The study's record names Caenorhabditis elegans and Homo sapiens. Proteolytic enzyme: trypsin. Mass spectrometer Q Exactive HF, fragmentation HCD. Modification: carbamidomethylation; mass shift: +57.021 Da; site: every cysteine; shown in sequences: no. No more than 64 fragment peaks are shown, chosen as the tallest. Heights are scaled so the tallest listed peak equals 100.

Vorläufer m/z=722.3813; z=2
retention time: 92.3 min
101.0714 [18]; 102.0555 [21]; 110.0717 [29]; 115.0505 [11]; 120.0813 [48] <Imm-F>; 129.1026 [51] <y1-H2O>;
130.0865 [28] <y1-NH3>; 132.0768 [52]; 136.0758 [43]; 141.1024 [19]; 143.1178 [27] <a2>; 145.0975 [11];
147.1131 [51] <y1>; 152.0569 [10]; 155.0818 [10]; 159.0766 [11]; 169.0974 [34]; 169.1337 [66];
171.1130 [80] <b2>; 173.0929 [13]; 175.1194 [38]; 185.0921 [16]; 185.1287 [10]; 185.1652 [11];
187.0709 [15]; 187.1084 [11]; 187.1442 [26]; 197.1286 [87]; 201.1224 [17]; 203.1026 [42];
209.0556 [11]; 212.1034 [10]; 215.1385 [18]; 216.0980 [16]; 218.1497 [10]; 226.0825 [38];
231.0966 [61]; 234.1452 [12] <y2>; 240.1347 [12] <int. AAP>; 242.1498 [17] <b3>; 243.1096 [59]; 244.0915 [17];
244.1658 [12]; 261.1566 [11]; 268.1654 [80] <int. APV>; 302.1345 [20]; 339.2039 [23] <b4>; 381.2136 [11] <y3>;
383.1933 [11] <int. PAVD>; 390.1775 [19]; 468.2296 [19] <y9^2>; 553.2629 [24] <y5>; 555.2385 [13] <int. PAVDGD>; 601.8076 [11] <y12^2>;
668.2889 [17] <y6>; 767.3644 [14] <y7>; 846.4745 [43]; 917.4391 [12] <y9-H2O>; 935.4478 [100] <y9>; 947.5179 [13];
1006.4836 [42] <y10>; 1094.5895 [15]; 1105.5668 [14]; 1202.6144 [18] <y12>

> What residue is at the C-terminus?
K, that is, lysine.

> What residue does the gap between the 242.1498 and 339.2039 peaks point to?
The gap equals 97.0541 and corresponds to proline (P), which has a residue mass of 97.0528.

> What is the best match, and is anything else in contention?
VAAPVAPAVDGDFSK (confidence 0.99)

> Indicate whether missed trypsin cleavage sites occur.
None.